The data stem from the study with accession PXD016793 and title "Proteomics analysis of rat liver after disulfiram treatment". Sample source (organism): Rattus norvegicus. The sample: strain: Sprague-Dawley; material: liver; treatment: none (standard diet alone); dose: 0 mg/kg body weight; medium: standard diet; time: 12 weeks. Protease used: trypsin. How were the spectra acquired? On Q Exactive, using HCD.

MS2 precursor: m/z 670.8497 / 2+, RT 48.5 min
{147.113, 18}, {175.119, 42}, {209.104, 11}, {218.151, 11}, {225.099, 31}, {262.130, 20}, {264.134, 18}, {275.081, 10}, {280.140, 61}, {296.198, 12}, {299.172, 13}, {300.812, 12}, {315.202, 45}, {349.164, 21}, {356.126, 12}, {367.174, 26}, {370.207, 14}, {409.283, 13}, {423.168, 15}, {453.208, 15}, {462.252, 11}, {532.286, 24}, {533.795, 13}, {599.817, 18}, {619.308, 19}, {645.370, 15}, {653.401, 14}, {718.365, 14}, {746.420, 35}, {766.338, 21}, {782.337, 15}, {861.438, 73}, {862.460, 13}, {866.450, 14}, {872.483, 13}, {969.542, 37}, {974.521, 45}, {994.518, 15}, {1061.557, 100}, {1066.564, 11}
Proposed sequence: AAHSIDTLGSAAAR
Match probability: 99%
Molecular formula: C55H93N19O20
Error: +0.3 ppm
Cleavages seen: 9 of 13
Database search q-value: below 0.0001
Protein match: Acyl-CoA dehydrogenase family member 11 (Acad11, B3DMA2)
Protein positions: 690-703
Organism: Rattus norvegicus
Measured neutral mass: 1339.685 Da
Stretches of unproven order: S10-A13
Matched peaks:
{147.113, 18} [?], {175.119, 42} [y1], {209.104, 11} [internal AH], {218.151, 11} [?], {225.099, 31} [internal HS], {262.130, 20} [b3-H2O], {264.134, 18} [?], {275.081, 10} [?], {280.140, 61} [b3], {296.198, 12} [?], {299.172, 13} [?], {300.812, 12} [?], {315.202, 45} [?], {349.164, 21} [b4-H2O], {356.126, 12} [?], {367.174, 26} [b4], {370.207, 14} [?], {409.283, 13} [?], {423.168, 15} [?], {453.208, 15} [internal HSID], {462.252, 11} [b5-H2O], {532.286, 24} [y6], {533.795, 13} [?], {599.817, 18} [y12(2+)], {619.308, 19} [?], {645.370, 15} [y7], {653.401, 14} [?], {718.365, 14} [?], {746.420, 35} [y8], {766.338, 21} [?], {782.337, 15} [?], {861.438, 73} [y9], {862.460, 13} [?], {866.450, 14} [b9], {872.483, 13} [?], {969.542, 37} [?], {974.521, 45} [y10], {994.518, 15} [?], {1061.557, 100} [y11], {1066.564, 11} [?]